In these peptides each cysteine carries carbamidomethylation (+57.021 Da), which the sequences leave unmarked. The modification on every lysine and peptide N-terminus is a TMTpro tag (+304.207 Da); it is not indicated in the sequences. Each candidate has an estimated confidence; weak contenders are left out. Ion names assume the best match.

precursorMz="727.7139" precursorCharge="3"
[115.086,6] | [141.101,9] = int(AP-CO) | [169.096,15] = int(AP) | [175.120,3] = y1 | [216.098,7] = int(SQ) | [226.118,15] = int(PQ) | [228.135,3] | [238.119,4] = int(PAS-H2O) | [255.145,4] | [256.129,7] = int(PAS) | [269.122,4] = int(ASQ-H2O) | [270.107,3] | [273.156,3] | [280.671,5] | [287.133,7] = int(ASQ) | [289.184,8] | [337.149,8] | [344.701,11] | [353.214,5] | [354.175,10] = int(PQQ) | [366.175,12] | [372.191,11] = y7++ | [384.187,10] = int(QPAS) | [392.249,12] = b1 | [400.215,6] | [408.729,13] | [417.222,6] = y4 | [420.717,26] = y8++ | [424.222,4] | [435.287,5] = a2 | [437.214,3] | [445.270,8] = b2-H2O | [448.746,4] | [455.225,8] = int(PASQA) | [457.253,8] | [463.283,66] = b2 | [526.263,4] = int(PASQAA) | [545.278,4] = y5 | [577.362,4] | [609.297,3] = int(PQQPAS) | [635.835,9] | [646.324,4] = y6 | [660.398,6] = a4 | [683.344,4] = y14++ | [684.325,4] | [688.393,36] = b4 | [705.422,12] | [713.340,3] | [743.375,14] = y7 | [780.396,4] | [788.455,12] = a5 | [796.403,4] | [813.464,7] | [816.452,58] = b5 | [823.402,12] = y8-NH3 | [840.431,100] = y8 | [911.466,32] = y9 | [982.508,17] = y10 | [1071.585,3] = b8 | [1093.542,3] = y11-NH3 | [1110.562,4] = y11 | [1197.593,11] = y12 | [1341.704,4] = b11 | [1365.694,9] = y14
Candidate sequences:
1. SAPQQPASQAAPPTQGQGR, confident, 99%
PTMs: only the fixed ones | Elemental formula: C85[13C]7H150N28[15N]2O31 | Precursor mass error: -2.8 ppm | Cleavages seen: 14 of 18 | Precursor neutral mass: 2180.120 Da

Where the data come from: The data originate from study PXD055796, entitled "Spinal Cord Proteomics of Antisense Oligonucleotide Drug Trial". Sample species: Homo sapiens. Sample details: run type: fraction series; material: spinal cord tissue; extract: high-pH reversed-phase peptide fraction; fraction: 55. Protein digestion was performed with trypsin. Fragmentation by HCD; spectra measured on Orbitrap Astral.